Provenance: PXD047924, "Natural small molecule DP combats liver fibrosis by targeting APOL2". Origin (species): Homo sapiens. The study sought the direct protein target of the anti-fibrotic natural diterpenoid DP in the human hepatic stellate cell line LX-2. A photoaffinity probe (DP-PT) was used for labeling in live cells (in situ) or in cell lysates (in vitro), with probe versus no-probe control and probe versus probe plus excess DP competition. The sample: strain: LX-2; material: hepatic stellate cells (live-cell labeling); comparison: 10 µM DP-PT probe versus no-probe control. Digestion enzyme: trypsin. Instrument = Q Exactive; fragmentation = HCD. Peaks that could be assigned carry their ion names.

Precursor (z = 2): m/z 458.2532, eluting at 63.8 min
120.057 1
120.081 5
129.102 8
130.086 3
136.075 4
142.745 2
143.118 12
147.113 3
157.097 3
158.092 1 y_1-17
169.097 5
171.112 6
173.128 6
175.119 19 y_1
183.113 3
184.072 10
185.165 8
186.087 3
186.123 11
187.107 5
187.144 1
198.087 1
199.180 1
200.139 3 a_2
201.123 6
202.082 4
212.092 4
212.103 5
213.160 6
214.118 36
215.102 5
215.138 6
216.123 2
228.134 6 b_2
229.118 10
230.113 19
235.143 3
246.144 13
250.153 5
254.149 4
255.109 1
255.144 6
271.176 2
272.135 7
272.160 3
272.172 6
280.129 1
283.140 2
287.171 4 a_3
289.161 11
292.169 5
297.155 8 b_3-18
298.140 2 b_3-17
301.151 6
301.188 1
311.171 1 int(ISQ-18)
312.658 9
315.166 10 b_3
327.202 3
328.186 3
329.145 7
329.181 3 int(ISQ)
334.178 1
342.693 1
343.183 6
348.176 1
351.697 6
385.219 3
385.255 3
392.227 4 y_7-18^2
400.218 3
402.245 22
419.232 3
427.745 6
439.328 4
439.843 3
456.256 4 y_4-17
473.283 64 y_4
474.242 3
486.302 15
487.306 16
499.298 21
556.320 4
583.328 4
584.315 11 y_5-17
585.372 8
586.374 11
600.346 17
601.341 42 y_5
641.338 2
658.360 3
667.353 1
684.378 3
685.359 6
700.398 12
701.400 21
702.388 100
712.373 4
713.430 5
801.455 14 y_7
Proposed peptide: NISQLQGR [very high]
PTMs: none
Chemical formula: C37H66N14O13
Precursor error: -1.7 ppm
Share of listed intensity explained: 24%
Source protein: Cell adhesion molecule CEACAM20 (CEACAM20, Q6UY09)
Organism: Homo sapiens
Neutral mass: 914.492 Da